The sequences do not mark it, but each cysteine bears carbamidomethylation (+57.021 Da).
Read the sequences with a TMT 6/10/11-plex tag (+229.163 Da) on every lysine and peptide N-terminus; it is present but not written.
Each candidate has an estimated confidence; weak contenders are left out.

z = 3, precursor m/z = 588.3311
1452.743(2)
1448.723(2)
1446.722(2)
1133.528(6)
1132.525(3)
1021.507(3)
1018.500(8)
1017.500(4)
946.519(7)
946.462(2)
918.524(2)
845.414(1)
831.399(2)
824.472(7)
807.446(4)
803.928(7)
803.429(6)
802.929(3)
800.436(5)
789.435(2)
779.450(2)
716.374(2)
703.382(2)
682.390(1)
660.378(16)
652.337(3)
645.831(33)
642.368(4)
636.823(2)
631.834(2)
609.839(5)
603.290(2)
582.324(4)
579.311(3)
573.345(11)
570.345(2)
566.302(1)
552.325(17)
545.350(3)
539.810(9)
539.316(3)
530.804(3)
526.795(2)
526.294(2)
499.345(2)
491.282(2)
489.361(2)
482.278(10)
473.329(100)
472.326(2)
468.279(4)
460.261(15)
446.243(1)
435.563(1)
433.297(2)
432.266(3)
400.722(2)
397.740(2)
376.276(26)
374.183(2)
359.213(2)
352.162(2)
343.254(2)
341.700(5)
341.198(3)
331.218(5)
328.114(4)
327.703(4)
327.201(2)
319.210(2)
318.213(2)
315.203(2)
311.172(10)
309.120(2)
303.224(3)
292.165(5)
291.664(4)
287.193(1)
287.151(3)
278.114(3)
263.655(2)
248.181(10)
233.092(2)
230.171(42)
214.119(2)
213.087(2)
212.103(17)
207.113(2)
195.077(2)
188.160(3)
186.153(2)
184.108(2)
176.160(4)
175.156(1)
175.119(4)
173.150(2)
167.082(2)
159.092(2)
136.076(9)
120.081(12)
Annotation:
y1: 376.276
y2: 473.329
y4: 703.382
y5: 800.436
y5++: 400.722
b1: 331.218
b2: 460.261
b3: 573.345
b4: 660.378
b5: 807.446
b6++: 482.278
b7++: 530.804
b9++: 645.831
y3-H2O: 570.345
b4-H2O: 642.368
b5-H2O: 789.435
b6-NH3: 946.519
b8-H2O++: 579.311
b9-H2O++: 636.823
a1: 303.224
a2: 432.266
a3: 545.350
a5: 779.450
precursor-H2O+++: 582.324
internal PN(deam): 213.087
internal PN(deam)D: 328.114
imm. F: 120.081
tag ion: 230.171
Match: TEISFRPN(deam)DPK
How sure: confident, 98%
Mods: deamidation on N8 | Monoisotopic mass: 1761.9667 Da | Share of listed intensity explained: 56% | Protein match: Sodium/potassium-transporting ATPase subunit beta-1 (Atp1b1, P14094) | Protein positions: 86-96 | Precursor neutral mass: 1761.971 Da | Stretches of unproven order: N8-D9

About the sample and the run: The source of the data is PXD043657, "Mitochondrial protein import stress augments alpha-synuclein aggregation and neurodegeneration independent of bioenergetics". The material is from Mus musculus. Protein cleavage by trypsin. Tandem mass spectra were obtained on Orbitrap Fusion Lumos.